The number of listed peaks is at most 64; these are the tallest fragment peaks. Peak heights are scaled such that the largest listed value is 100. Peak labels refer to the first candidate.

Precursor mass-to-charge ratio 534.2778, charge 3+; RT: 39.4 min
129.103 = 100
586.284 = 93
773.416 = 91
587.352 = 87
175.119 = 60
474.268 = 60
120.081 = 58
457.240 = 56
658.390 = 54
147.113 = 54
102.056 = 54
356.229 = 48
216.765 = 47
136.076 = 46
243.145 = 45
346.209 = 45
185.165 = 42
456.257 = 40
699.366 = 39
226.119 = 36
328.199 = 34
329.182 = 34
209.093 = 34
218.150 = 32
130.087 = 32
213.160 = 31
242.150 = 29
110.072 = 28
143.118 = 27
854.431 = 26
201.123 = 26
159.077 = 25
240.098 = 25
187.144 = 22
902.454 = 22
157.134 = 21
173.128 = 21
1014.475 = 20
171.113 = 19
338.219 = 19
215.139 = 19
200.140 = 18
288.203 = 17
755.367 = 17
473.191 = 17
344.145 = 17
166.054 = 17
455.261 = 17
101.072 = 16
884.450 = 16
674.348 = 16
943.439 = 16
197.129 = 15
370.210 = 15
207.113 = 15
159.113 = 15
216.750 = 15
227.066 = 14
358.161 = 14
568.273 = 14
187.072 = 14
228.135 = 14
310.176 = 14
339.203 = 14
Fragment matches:
m/z 147.11: y_1 +K
m/z 187.14: y_3²⁺ +LL
m/z 773.42: y_7
m/z 902.45: y_8 +E
m/z 242.15: b_2 +QI
m/z 699.37: b_6
m/z 129.10: y_1-H2O
m/z 130.09: y_1-NH3
m/z 884.45: y_8-H2O
m/z 101.07: a_1
m/z 102.06: E immonium
Best candidate: QIVEQTEGNDNLLK 0.90
Formula: C67H113N19O26; Matched intensity: 23%; Neutral mass: 1599.812 Da; Stretches of unproven order: Q1-I2, V3-T6, G8-N11

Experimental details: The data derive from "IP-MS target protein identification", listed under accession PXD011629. Proteins were digested with trypsin. Ions fragmented via HCD.